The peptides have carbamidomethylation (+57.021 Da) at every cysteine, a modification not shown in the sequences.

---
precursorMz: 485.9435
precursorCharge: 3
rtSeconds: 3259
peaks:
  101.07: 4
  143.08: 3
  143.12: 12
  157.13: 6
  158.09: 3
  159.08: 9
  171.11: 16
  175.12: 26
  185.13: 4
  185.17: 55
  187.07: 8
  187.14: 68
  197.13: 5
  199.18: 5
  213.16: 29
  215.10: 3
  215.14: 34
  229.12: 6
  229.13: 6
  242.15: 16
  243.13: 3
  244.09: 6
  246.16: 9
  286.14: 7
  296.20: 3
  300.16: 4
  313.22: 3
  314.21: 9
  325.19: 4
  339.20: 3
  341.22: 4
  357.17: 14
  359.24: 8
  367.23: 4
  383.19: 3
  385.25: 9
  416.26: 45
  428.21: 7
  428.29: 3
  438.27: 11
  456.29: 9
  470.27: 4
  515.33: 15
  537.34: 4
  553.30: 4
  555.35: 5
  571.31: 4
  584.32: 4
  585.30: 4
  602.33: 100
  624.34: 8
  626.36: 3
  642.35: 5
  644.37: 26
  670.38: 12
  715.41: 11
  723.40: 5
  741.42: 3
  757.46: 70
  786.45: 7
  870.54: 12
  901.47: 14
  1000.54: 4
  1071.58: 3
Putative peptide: TIVAAVDAIDAGIAR [almost certain]
Elemental formula: C63H110N18O21
Calculated mass: 1454.8093 Da
Mass error: -0.4 ppm
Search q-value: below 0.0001
Measured neutral mass: 1454.809 Da
Peaks accounted for: 602.33 y6 | 187.14 a2 | 416.26 y4 | 215.14 b2 | 175.12 y1 | 242.15 internal VAA | 171.11 internal VA | 357.17 internal AAVD | 901.47 y9 | 143.12 internal VA-CO | 670.38 b7 | 715.41 y7 | 438.27 b5-H2O | 385.25 b4 | 314.21 b3 | 246.16 y2 | 159.08 internal DA-CO | 187.07 internal DA | 359.24 y3 | 286.14 internal AVD | 786.45 y8 | 157.13 internal AI-CO | 229.13 y2-NH3 | 244.09 internal DAG | 723.40 b8-H2O | 555.35 b6 | 197.13 b2-H2O | 584.32 y6-H2O | 300.16 internal DAI | 1000.54 y10 | 367.23 b4-H2O | 341.22 internal VAAV | 185.13 internal AI | 585.30 y6-NH3 | 537.34 b6-H2O | 158.09 y1-NH3 | 741.42 b8 | 215.10 internal VD | 143.08 internal AA | 1071.58 y11 | 296.20 b3-H2O
Probably co-isolated: VLLENLLR (2+), giving 213.16 b2 | 515.33 y4 | 644.37 y5 | 757.46 y6 | 870.54 y7

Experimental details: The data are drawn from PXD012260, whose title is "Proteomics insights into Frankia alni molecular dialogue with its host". The sample under study is from Frankia alni ACN14a. Sample details: strain: ACN14a. Proteolytic enzyme: trypsin. Recorded on Q Exactive.